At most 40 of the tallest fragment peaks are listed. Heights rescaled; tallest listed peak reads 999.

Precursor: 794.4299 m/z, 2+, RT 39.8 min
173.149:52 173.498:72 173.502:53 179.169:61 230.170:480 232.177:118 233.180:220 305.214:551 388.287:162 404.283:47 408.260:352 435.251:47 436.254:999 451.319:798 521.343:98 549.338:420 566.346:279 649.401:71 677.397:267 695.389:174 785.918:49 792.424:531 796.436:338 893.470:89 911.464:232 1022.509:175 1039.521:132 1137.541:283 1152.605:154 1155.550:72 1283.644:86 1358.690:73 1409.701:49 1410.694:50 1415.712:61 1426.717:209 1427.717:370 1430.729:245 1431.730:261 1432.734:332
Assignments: [(451.319, "y1 +K(+304.21)"), (566.346, "y2 +D"), (695.389, "y3 +E"), (796.436, "y4 +T"), (911.464, "y5 +D"), (1039.521, "y6 +Q"), (1152.605, "y7 +L"), (436.254, "b1 +(+304.21)-M"), (549.338, "b2 +L"), (677.397, "b3 +Q"), (792.424, "b4 +D"), (893.470, "b5 +T"), (1022.509, "b6 +E"), (1137.541, "b7 +D"), (408.260, "a1"), (521.343, "a2"), (649.401, "a3"), (785.918, "precursor-NH3++"), (305.214, "tag ion")]
Suggested sequence: (+304.21)-MLQDTEDK(+304.21) (99%)
Mods: a TMTpro tag on the N-terminus and a TMTpro tag on K8; Formula: C55[13C]14H116N12[15N]4O23S; Precursor mass error: -1.2 ppm; Share of listed intensity explained: 66%; Cleavages seen: 7 of 7; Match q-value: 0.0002

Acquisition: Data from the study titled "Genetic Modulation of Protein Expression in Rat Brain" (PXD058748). The specimen is from Rattus norvegicus. Conditions of this sample: material: whole brain. The proteins had been digested by trypsin. The instrument in this experiment was Orbitrap Fusion; ions were fragmented by HCD.